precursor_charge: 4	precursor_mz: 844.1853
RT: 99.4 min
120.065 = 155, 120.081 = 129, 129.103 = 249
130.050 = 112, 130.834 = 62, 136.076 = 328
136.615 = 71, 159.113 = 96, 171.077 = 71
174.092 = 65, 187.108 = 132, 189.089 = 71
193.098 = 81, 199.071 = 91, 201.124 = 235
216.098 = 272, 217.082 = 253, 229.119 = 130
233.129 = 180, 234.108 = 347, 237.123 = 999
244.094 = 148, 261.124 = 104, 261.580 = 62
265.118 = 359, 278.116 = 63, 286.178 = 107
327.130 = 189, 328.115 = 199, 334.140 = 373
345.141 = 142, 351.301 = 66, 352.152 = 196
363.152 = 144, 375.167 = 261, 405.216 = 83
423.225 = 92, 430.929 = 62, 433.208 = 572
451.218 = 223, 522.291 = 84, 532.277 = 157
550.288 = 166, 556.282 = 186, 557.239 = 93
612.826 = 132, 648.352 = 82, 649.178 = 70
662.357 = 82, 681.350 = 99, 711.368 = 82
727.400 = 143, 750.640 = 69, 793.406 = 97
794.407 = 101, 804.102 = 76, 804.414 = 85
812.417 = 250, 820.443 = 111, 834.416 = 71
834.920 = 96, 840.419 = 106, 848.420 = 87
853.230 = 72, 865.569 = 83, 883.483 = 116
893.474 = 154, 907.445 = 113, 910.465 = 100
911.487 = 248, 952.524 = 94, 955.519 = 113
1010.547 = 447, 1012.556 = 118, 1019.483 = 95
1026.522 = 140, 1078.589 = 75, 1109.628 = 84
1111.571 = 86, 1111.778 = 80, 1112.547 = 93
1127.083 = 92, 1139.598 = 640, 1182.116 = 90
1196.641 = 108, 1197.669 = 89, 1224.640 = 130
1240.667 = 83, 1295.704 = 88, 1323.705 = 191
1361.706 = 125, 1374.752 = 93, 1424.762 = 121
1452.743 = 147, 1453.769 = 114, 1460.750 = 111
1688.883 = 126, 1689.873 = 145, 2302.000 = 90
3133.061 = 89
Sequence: TYSVVPSPKVSDTVVEPYNATLSVHQLVENT 99%
Formula: C150H237N37O51
Matched intensity: 54%
Bond coverage: 15 of 30
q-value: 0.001
Measured neutral mass: 3372.712 Da
Order not fixed by the main ion series: T1-Y2, P6-T13, V15-E16, Y18-A20, S23-V24, H25-V28
Fragment annotation: 120.065 [y1+] | 234.108 [y2+] | 363.152 [y3+] | 840.419 [y7+] | 1026.522 [y9+] | 1139.598 [y10+] | 1240.667 [y11+] | 265.118 [b2+] | 352.152 [b3+] | 451.218 [b4+] | 550.288 [b5+] | 1361.706 [b13+] | 681.350 [b13++] | 1460.750 [b14+] | 1688.883 [b16+] | 893.474 [b17++] | 216.098 [y2-H2O+] | 217.082 [y2-NH3+] | 345.141 [y3-H2O+] | 834.416 [y15-H2O++] | 834.920 [y15-NH3++] | 334.140 [b3-H2O+] | 433.208 [b4-H2O+] | 532.277 [b5-H2O+] | 237.123 [a2+] | 423.225 [a4+] | 522.291 [a5+] | 159.113 [int(SV-CO)] | 187.108 [int(SV)] | 201.124 [int(TV)] | 229.119 [int(VE)] | 233.129 [int(PY-CO)] | 244.094 [int(EN)] | 261.124 [int(PY)] | 278.116 [int(YN)] | 286.178 [int(SVV)] | 375.167 [int(PYN)] | 136.076 [immonium Y] | 1689.873 [b16+ isotope]

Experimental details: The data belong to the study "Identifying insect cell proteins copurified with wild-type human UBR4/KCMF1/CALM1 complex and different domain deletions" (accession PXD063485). Sample: Trichoplusia ni. Experimental condition: strain: High Five cells; material: purified recombinant human UBR4/KCMF1/CALM1 complex with copurified insect proteins; extract: HisTrap affinity and size-exclusion purification. Proteolysis was carried out with Asp-N. Recorded with HCD fragmentation (instrument: Orbitrap Exploris 480).